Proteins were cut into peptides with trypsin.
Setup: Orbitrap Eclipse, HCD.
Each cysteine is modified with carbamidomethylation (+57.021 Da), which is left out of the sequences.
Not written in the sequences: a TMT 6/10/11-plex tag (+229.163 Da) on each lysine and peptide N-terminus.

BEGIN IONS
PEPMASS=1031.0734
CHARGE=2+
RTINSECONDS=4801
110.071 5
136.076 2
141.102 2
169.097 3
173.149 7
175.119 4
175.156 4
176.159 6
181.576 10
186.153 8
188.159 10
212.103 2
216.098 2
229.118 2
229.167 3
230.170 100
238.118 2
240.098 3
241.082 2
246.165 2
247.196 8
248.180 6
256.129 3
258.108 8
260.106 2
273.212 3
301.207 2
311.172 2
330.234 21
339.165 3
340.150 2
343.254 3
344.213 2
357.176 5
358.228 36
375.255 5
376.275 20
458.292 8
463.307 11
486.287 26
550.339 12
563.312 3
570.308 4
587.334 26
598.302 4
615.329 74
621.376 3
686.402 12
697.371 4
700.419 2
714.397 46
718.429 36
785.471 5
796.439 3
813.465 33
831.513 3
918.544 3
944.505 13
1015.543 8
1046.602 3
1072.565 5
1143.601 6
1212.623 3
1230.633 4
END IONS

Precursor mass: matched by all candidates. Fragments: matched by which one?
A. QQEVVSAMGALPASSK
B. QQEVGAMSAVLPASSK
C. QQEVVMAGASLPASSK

Choice C, QQEVVMAGASLPASSK.

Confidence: near certain, 99%
What each peak is:
| m/z | ion |
|---|---|
| 141.102 | int PA-CO |
| 169.097 | int PA |
| 216.098 | int GAS |
| 229.118 | int EV |
| 230.170 | intact tag |
| 238.118 | int PAS-H2O |
| 240.098 | int QE-H2O |
| 256.129 | int PAS |
| 258.108 | int QE |
| 260.106 | int MAG |
| 330.234 | a1 |
| 339.165 | int QEV-H2O |
| 357.176 | int QEV |
| 358.228 | b1 |
| 376.275 | y1 |
| 458.292 | a2 |
| 463.307 | y2 |
| 486.287 | b2 |
| 550.339 | y3 |
| 587.334 | a3 |
| 598.302 | b3-NH3 |
| 615.329 | b3 |
| 621.376 | y4 |
| 686.402 | a4 |
| 697.371 | b4-NH3 |
| 700.419 | y5-H2O |
| 714.397 | b4 |
| 718.429 | y5 |
| 785.471 | a5 |
| 796.439 | b5-NH3 |
| 813.465 | b5 |
| 831.513 | y6 |
| 918.544 | y7 |
| 944.505 | b6 |
| 1015.543 | b7 |
| 1046.602 | y9 |
| 1072.565 | b8 |
| 1143.601 | b9 |
| 1212.623 | b10-H2O |
| 1230.633 | b10 |